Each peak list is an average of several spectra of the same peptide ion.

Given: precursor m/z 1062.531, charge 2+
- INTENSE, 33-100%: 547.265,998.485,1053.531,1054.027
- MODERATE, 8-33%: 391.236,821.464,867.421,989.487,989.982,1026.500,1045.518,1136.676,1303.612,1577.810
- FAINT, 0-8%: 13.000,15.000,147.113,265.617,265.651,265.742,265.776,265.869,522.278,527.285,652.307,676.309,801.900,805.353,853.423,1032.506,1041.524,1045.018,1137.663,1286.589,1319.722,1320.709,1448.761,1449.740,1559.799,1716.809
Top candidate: RFQDEEVQRDVSIMPFK [0.99]
Bonds covered: 7 of 16; From protein: Chaperone protein DnaK (dnaK, P0A6Y8); Location: 76-92; Taxon: Escherichia coli
Peak assignments:
147.113  y1
391.236  y3
522.278  y4
547.265  b4
652.307  b10^2
676.309  b5
801.900  b13^2
805.353  b6
821.464  y7
867.421  b14^2
989.487  b16^2
989.982  b16^2+i
1053.531  p-18^2
1054.027  p-17^2
1286.589  b10-17
1303.612  b10
1319.722  y11
1320.709  y11+i
1448.761  y12
1559.799  y13-18
1577.810  y13
1716.809  b14-17

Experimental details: Material from Escherichia coli was analysed. Fragmentation used: HCD.